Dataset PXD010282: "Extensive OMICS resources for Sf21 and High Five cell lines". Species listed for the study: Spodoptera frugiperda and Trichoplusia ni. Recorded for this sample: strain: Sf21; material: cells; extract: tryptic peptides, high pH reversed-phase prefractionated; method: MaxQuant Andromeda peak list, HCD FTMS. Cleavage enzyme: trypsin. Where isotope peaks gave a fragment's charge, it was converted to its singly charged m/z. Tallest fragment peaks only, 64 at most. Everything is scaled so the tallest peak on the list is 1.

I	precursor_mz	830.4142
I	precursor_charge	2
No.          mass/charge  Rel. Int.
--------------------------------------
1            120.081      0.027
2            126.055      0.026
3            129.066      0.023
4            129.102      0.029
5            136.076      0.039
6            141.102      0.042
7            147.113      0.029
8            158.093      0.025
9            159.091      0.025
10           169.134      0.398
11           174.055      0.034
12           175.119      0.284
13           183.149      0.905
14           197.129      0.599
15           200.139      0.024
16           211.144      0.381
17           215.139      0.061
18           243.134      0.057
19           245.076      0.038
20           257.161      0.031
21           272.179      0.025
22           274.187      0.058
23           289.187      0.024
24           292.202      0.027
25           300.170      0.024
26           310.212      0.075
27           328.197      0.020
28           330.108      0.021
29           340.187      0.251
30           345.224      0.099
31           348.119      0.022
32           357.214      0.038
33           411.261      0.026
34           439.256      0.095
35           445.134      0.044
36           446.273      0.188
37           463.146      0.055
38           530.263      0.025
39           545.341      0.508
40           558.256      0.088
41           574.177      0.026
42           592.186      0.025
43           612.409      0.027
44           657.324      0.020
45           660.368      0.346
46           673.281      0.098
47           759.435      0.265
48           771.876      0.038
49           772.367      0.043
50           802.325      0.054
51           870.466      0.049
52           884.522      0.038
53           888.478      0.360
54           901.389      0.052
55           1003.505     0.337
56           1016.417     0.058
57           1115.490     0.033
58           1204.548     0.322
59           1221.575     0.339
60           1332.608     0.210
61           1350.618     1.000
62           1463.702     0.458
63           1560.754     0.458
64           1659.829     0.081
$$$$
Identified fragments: 175.12 [y1 +R] | 274.19 [y2 +V] | 345.22 [y3 +A] | 446.27 [y4 +T] | 545.34 [y5 +V] | 660.37 [y6 +D] | 759.44 [y7 +V] | 888.48 [y8 +E] | 1003.51 [y9 +D] | 1221.58 [y10 +W[Dioxidation]] | 1350.62 [y11 +E] | 1463.70 [y12 +I] | 1560.75 [y13 +P] | 197.13 [b2 +VP] | 310.21 [b3 +I] | 439.26 [b4 +E] | 657.32 [b5 +W[Dioxidation]] | 901.39 [b7 +DE] | 1115.49 [b9 +VD] | 158.09 [y1-17] | 257.16 [y2-17] | 328.20 [y3-17] | 870.47 [y8-18] | 1204.55 [y10-17] | 1332.61 [y11-18] | 771.88 [y13-18^2+] | 772.37 [y13-17^2+] | 292.20 [b3-18] | 169.13 [a2] | 411.26 [a4] | 1659.83 [prec] | 183.15 [PI-28 internal] | 211.14 [PI internal] | 215.14 [IE-28 internal] | 243.13 [IE internal] | 245.08 [DE internal] | 330.11 [EW[Dioxidation]-18 internal] | 340.19 [PIE internal] | 348.12 [EW[Dioxidation] internal] | 445.13 [EW[Dioxidation]D-18 internal] | 463.15 [EW[Dioxidation]D internal] | 558.26 [PIEW[Dioxidation] internal] | 592.19 [EW[Dioxidation]DE internal] | 673.28 [PIEW[Dioxidation]D internal] | 802.33 [PIEW[Dioxidation]DE internal] | 159.09 [imm W]
Peptide: VPIEW[Dioxidation]DEVDVTAVR (confidence 90%)
Elemental formula: C73H114N18O26
Calculated monoisotopic mass: 1658.8152 Da
Precursor mass error: -0.8 ppm
Bond coverage: 13 of 13
Order taken from the database: none